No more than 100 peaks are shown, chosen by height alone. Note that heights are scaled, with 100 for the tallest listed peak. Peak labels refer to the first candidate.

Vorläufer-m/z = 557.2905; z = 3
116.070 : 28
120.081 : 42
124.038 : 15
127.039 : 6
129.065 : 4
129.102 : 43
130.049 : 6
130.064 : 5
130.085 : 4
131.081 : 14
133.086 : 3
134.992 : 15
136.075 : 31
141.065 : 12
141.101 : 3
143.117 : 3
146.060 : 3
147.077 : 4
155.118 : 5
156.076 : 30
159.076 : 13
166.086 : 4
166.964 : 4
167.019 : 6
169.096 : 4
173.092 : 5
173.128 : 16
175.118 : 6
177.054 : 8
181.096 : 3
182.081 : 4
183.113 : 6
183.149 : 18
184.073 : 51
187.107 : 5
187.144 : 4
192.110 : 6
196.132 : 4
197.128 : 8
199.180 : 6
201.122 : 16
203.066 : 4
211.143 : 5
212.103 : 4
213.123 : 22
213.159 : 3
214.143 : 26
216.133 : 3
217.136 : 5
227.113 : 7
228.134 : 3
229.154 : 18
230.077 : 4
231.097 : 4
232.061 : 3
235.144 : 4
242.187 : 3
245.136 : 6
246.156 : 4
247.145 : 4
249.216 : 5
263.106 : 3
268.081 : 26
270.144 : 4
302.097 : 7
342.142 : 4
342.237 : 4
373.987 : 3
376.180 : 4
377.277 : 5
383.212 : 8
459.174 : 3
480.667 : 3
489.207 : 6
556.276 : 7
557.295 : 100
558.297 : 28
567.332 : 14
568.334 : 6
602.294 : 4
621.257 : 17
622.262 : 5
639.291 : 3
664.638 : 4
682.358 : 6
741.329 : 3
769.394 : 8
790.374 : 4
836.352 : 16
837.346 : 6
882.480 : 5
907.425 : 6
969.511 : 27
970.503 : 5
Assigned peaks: y1 (175.118) | y2 (246.156) | y3 (383.212) | y3^2 (192.110) | y5 (567.332) | y6 (682.358) | y7 (769.394) | y8 (882.480) | y9 (969.511) | b2 (159.076) | b2-H2O (141.065) | b3-H2O (212.103) | a2 (131.081) | y5+i (568.334)
Likeliest peptide: GTADDLKSLSDALHAR
Estimated probability: 0.99
Alternative assignments: none in contention
Modifications: none | Elemental formula: C69H116N22O26 | Theoretical neutral mass: 1668.8431 Da | Error: +3.9 ppm | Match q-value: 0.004 | Order taken from the database: G1-T2, A3-K7, A12-L13

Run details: Sample source (organism): Aspergillus niger. The study asks whether a single Aspergillus niger colony adapts its molecular responses locally when different parts of it grow on spatially separated carbon substrates (glucose, wheat bran, sugar beet pulp). Colony sections were profiled by transcriptomics, proteomics and metabolomics; this dataset holds a proteomics run. Recorded for this sample: extract: tryptic peptides. Peptides were produced with trypsin as the protease. The mass spectrometer used for acquisition was Q Exactive.